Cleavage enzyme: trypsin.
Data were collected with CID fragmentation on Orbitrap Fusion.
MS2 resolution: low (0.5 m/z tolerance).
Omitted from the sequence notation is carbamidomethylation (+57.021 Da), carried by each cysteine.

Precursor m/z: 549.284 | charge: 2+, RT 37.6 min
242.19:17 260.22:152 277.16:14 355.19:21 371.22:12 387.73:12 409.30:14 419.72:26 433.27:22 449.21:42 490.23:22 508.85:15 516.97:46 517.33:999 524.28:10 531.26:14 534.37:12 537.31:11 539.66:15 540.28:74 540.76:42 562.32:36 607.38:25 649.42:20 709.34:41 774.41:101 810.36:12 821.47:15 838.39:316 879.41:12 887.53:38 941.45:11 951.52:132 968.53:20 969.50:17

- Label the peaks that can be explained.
  260.22 is y2 | 449.21 is b3 | 562.32 is b4 | 709.34 is b5 | 355.19 is b5 2+ | 838.39 is b6 | 419.72 is b6 2+ | 951.52 is b7 | 540.28 is p-H2O 2+

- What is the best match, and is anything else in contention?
  RYEIM[Oxidation]EIK (firm)

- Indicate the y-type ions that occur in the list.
  y2.

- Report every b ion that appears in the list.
  b3, b4, b5, b6 and b7.